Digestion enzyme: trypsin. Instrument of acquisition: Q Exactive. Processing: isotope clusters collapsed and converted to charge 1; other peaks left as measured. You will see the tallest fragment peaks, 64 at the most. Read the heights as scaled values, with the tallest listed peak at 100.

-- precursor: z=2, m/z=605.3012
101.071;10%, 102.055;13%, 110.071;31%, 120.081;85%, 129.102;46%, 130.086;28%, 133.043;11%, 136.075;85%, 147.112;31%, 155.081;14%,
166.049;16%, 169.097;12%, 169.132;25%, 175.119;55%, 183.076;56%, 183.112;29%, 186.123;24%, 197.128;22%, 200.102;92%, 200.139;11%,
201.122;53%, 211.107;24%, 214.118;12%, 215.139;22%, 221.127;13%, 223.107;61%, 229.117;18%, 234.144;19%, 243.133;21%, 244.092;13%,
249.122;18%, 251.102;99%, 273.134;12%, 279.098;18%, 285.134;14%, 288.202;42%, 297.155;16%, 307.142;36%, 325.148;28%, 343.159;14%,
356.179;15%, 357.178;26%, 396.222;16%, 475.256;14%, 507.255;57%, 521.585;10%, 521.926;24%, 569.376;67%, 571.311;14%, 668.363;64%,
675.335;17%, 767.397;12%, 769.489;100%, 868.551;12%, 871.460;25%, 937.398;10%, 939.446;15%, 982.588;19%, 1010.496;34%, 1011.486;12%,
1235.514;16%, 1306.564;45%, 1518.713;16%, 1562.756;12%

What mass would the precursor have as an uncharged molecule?
Using (m/z − 1.00728) × 2, the mass is 1208.588 Da.

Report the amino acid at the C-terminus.
Lysine, symbol K.

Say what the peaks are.
200.102: b2
120.081: imm(F)
507.255: y4
183.076: b2-NH3
129.102: y1-H2O
307.142: y2
1010.496: y9
147.112: y1
130.086: y1-NH3
939.446: y8
244.092: AGD internal
767.397: y6
133.043: imm(C(cam))
101.071: imm(Q)

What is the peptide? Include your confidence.
1) AQAGDFLSLC(cam)K (prob. 0.99)

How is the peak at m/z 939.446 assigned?
m/z 939.446 is identified as y8, representing the last 8 residues (GDFLSLCK), charge 1+.

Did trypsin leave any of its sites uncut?
None were missed.

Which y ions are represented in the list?
y1, y2, y4, y6, y8 and y9.

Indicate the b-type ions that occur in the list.
b2.